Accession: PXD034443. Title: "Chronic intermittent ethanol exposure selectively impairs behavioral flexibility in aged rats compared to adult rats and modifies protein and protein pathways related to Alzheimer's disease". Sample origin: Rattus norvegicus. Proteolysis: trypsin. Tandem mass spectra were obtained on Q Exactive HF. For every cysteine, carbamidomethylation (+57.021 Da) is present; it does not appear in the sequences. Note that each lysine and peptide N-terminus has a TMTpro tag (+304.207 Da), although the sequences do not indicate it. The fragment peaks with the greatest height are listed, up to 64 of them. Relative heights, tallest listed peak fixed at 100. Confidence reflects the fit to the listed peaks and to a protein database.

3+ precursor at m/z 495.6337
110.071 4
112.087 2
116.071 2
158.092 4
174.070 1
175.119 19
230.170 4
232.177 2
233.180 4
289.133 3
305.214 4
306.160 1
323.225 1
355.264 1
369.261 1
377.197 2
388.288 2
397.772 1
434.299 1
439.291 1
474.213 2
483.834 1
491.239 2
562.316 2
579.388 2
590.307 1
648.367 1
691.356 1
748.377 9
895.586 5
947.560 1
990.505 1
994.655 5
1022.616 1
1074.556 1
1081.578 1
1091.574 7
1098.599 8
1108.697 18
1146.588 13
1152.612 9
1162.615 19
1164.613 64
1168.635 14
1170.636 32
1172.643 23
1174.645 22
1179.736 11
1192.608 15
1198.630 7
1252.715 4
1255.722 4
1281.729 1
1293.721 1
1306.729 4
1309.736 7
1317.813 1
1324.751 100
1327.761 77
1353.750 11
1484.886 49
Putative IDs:
1. KGTVNAMR - 0.90
Modified residues: only the fixed ones; Elemental formula: C51[13C]14H115N15[15N]4O17S; Calculated monoisotopic mass: 1483.8790 Da; Precursor error: +0.2 ppm; Matched intensity: 23%; Backbone bonds with an ion: 7 of 7; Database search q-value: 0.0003; Taxon: Rattus norvegicus; Precursor neutral mass: 1483.879 Da
What each peak is: 112.087 [imm. R-NH3], 158.092 [y1-NH3], 175.119 [y1], 289.133 [y2-NH3], 305.214 [tag ion], 306.160 [y2], 369.261 [b1++], 377.197 [y3], 397.772 [b2++], 439.291 [b3-H2O++], 474.213 [y4-NH3], 491.239 [y4], 590.307 [y5], 691.356 [y6], 748.377 [y7], 895.586 [b3], 994.655 [b4], 1108.697 [b5], 1179.736 [b6], 1484.886 [p]